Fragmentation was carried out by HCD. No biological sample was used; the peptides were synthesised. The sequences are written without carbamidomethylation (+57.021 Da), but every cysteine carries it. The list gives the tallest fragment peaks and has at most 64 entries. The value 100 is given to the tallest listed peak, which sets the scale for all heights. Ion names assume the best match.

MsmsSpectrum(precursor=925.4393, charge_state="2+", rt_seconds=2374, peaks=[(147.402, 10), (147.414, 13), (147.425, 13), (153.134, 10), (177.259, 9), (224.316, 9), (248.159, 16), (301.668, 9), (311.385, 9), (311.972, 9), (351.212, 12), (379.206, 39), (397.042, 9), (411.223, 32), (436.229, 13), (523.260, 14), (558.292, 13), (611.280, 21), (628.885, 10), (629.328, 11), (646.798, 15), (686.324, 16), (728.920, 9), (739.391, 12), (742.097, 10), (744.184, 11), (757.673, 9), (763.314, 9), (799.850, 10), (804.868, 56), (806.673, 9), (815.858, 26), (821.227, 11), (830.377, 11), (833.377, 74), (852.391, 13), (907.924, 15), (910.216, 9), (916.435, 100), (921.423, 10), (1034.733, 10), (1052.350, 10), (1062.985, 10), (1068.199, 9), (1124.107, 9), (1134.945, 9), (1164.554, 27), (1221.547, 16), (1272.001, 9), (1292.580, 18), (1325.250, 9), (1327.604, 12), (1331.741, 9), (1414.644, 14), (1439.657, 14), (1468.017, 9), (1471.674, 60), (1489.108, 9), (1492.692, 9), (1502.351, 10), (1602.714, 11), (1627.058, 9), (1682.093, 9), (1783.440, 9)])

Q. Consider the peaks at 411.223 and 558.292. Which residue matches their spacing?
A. The spacing comes out at 147.069. That corresponds to phenylalanine (F), residue mass 147.068.

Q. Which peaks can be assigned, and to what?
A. 248.159 [y2], 411.223 [y3], 558.292 [y4], 629.328 [y5], 921.423 [y7], 1164.554 [y10], 1327.604 [y11], 1414.644 [y12], 1471.674 [y13], 804.868 [y14²⁺], 833.377 [y15²⁺], 379.206 [b4], 436.229 [b5], 523.260 [b6], 686.324 [b7], 830.377 [b9], 1221.547 [b12], 611.280 [b12²⁺], 1292.580 [b13], 646.798 [b13²⁺], 1439.657 [b14], 1602.714 [b15], 852.391 [b16²⁺], 351.212 [a4], 916.435 [parent-H2O²⁺]

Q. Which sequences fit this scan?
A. AIGHGSYGSVYEAFYTK 99%

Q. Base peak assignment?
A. The ion parent-H2O²⁺ accounts for m/z 916.435: the whole peptide after loss of water.